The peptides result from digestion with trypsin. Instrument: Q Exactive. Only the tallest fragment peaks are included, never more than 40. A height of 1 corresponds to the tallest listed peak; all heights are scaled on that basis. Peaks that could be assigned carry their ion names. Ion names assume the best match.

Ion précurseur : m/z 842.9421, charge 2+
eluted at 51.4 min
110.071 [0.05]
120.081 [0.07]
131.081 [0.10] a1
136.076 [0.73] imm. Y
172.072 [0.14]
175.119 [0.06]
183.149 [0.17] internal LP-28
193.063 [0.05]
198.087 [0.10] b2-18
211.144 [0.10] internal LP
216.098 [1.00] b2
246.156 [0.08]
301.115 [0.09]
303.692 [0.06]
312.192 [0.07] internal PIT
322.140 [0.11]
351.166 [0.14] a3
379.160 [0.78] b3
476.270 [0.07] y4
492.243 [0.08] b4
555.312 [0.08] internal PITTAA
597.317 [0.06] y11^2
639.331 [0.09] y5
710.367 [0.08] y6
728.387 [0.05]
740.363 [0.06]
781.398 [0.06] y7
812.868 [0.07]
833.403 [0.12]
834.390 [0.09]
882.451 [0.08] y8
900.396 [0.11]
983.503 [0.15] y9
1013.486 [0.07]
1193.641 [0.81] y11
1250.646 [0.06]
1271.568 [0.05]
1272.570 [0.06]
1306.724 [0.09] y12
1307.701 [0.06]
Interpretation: [+57.0215]-TGYLPITTAAYDLTK (70%)
Precursor neutral mass: 1683.870 Da